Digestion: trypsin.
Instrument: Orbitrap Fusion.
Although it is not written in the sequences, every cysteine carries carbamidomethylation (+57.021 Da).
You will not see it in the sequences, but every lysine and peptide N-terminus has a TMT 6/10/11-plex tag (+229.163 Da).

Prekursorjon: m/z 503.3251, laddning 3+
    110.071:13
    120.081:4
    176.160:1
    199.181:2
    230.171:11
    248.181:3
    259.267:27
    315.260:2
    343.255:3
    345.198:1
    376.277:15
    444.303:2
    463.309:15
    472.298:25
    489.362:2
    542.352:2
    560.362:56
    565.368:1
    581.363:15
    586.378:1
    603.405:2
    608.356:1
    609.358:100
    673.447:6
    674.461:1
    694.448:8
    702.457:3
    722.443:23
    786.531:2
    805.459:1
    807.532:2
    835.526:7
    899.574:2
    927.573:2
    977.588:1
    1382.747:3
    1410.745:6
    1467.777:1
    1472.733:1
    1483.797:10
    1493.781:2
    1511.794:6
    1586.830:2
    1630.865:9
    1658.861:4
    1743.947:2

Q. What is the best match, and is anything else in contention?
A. IEHILIPSK (0.99)

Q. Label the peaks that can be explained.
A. y_1 at 376.277, y_2 at 463.309, y_3 at 560.362, y_4 at 673.447, y_5 at 786.531, b_1 at 343.255, b_2 at 472.298, b_3 at 609.358, b_4 at 722.443, b_5 at 835.526, y_3-H2O at 542.352, a_1 at 315.260, a_2 at 444.303, a_3 at 581.363, a_4 at 694.448, a_5 at 807.532, H immonium at 110.071, intact tag at 230.171

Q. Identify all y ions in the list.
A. y1, y2, y3, y4 and y5.

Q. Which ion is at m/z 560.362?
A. That peak, m/z 560.362, is y_3: the last 3 residues (PSK), charge 1+.

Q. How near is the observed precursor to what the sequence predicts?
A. The calculated m/z equals 503.3253; accordingly, the error equals -0.3 ppm.